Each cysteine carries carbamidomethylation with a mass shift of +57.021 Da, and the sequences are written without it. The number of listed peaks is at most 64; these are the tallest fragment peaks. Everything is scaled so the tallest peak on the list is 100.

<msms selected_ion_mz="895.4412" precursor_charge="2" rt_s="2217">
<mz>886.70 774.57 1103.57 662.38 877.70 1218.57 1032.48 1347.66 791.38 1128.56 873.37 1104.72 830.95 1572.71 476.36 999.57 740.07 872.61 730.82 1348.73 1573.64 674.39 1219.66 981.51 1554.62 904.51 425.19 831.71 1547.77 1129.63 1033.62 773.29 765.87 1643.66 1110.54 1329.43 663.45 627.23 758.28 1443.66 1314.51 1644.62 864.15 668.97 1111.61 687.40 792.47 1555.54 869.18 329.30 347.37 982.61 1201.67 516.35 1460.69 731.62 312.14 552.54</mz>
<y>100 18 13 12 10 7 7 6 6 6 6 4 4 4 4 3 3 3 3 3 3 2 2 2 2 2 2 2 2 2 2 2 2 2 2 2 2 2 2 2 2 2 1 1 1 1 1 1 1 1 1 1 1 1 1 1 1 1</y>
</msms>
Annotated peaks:
- y4, 476.36
- y6 +GE, 662.38
- y7 +E, 791.38
- y8 +L, 904.51
- y9 +K, 1032.48
- y10 +A, 1103.57
- y11 +D, 1218.57
- y12 +E, 1347.66
- y12++, 674.39
- y13++ +I, 730.82
- y14 +S, 1547.77
- y14++, 774.57
- y15++ +I, 830.95
- b6, 687.40
- b9 +AKL, 999.57
- b10 +E, 1128.56
- b14, 1572.71
- b3-H2O, 312.14
- b4-H2O, 425.19
- b9-H2O, 981.51
- b14-H2O, 1554.62
- precursor-H2O++, 886.70
- y6 isotope, 663.45
- y7 isotope, 792.47
- y9 isotope, 1033.62
- y10 isotope, 1104.72
- b10 isotope, 1129.63
- y11 isotope, 1219.66
- y12 isotope, 1348.73
- b14-H2O isotope, 1555.54
- b14 isotope, 1573.64
Candidate sequences:
#1 EISIEDAKLEGEEEAK | confident, 99%
Modified residues: none | Formula: C75H124N18O32 | Theoretical neutral mass: 1788.8629 Da | Error: +2.8 ppm | Matched intensity: 81% | Cleavages seen: 12 of 15 | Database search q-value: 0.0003 | Protein's organism: Mus musculus | Stretches of unproven order: G11-E12, A15-K16

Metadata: The sample comes from Mus musculus. Sample conditions: material: heart ventricle lysate; treatment: anti-RyR2 antibody. Proteins were proteolysed with trypsin. How were the spectra acquired? On LTQ Orbitrap Discovery, using CID. MS2 resolution: low (0.5 m/z tolerance).